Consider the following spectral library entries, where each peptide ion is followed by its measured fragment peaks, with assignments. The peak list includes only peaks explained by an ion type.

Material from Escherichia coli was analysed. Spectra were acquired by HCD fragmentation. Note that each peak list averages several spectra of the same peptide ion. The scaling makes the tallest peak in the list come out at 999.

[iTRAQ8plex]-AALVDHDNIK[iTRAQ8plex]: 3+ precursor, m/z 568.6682
<pre>
110.072: I = 999 Imm-H
225.100: I = 61 int(DH-CO)
253.095: I = 157 int(DH)
305.212: I = 121 whole tag
367.139: I = 24 int(HDN)
368.122: I = 60 int(DHD)
376.249: I = 268 b1
419.294: I = 35 a2
447.288: I = 297 b2
451.319: I = 375 y1
456.269: I = 63 b6 2+
465.772: I = 61 y5 2+
513.782: I = 179 b7 2+
532.378: I = 47 a3
560.373: I = 240 b3
562.295: I = 24 b8-NH3 2+
562.666: I = 24 parent-H2O 3+
562.998: I = 32 parent-NH3 3+
564.404: I = 80 y2
570.804: I = 98 b8 2+
627.345: I = 26 b9 2+
659.442: I = 83 b4
678.448: I = 91 y3
774.469: I = 254 b5
793.476: I = 83 y4
</pre>
Estimated probability: 99%

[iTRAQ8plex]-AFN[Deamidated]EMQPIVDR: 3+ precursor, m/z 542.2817
<pre>
101.072: I = 363 Imm-Q
102.056: I = 374 Imm-E
104.054: I = 789 Imm-M
158.094: I = 111 y1-NH3
175.120: I = 751 y1
273.121: I = 115 y2-NH3
300.182: I = 109 y5 2+
305.211: I = 292 whole tag
376.250: I = 663 b1
389.217: I = 213 y3
495.325: I = 104 a2
502.302: I = 164 y4
523.318: I = 234 b2
599.357: I = 999 y5
638.348: I = 337 b3
710.388: I = 122 y6-NH3
767.390: I = 463 b4
</pre>
Estimated probability: 99%

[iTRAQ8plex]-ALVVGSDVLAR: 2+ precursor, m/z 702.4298
<pre>
158.094: I = 187 y1-NH3
175.120: I = 999 y1
305.212: I = 521 whole tag
376.250: I = 948 b1
458.313: I = 513 y4
489.335: I = 477 b2
588.405: I = 378 b3
717.394: I = 271 y7
816.465: I = 363 y8
915.533: I = 314 y9
946.557: I = 220 b7
1028.620: I = 519 y10
</pre>
Estimated probability: 99%